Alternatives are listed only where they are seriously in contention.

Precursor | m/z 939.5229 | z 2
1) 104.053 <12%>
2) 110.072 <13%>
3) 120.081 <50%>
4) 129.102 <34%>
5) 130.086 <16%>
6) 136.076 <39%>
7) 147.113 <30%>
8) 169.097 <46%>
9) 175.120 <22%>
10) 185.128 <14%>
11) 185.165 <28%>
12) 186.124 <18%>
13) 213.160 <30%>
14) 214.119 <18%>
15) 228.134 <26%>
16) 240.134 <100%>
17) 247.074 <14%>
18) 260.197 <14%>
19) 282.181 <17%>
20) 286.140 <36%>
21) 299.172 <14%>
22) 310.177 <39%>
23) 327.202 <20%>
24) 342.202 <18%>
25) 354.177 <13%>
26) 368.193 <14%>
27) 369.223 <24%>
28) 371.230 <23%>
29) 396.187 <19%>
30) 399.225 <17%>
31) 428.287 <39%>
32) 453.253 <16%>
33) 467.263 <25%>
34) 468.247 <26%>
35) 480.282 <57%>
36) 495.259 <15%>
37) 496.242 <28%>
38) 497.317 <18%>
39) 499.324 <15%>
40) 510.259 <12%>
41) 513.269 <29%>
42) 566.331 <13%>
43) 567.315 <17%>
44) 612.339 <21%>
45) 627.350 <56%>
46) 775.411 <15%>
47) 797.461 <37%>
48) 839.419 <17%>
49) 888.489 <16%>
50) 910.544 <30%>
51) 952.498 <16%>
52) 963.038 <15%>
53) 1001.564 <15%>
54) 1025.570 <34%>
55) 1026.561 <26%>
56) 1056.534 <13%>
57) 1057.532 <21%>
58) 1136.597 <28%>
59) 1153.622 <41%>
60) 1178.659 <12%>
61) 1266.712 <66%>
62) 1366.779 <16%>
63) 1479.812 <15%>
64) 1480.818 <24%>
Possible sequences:
- [Formyl]-VSALNVLQDLGLFGLYK: outside chance
- VS[Formyl]ALNVLQDLGLFGLYK: outside chance
Same sequence; the site is what is uncertain.
Observed mass: 1877.031 Da
Ions assigned, assuming the first: y11 1266.712 | y4 480.282 | y5 627.350 | immonium F 120.081 | y10 1153.622 | immonium Y 136.076 | y2 310.177 | y7 797.461 | b3 286.140 | y1-H2O 129.102 | y9 1025.570 | y8 910.544 | int(VL) 213.160 | y1 147.113 | b5 513.269 | int(VL-CO) 185.165 | y10-NH3 1136.597 | b5-NH3 496.242 | int(LN) 228.134 | y13 M+1 1480.818 | a4 371.230 | b6 612.339 | int(LNV) 327.202 | int(NV-CO) 186.124 | int(NV) 214.119 | b4 399.225 | y1-NH3 130.086 | b5-H2O 495.259 | y13 1479.812 | int(ALN) 299.172 | int(AL) 185.128

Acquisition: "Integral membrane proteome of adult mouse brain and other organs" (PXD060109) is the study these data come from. The sample was taken from Mus musculus. The sample: genotype: wild type; material: skeletal muscle; extract: integral membrane fraction (carbonate-extracted); time: adult. The proteins underwent trypsin digestion.